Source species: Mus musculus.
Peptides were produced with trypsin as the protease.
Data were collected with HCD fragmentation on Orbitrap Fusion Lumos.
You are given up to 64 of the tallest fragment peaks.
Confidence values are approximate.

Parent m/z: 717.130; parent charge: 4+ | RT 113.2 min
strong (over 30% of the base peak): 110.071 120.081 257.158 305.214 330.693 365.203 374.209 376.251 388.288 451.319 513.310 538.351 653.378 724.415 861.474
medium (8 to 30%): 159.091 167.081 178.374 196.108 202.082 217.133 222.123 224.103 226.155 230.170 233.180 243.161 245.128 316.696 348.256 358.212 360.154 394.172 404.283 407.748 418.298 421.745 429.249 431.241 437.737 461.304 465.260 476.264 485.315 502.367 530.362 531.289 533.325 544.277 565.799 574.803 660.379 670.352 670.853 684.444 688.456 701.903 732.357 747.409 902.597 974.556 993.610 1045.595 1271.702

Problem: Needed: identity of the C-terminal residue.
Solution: Lysine, written K.

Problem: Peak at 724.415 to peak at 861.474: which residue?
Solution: The gap comes to 137.059. The residue that fits is histidine (H), residue mass 137.059.

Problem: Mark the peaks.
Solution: 451.319 -> y1, 538.351 -> y2, 653.378 -> y3, 724.415 -> y4, 861.474 -> y5, 431.241 -> y5++, 974.556 -> y6, 1045.595 -> y7, 701.903 -> y10++, 376.251 -> b1, 513.310 -> b2, 257.158 -> b2++, 660.379 -> b3, 330.693 -> b3++, 747.409 -> b4, 374.209 -> b4++, 531.289 -> b7++, 574.803 -> b8++, 732.357 -> b11++, 365.203 -> b4-H2O++, 421.745 -> b5-H2O++, 465.260 -> b6-H2O++, 565.799 -> b8-H2O++, 348.256 -> a1, 485.315 -> a2, 202.082 -> int. SN, 217.133 -> int. PF-CO, 245.128 -> int. PF, 358.212 -> int. PFI, 360.154 -> int. DPF, 429.249 -> int. PFIA, 110.071 -> Imm-H, 120.081 -> Imm-F, 305.214 -> whole tag

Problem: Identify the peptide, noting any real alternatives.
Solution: [+304.2071]-AHFSISNSAEDPFIAIHADSK[+304.2071]
Chance of being right: 99%
Also possible: n/a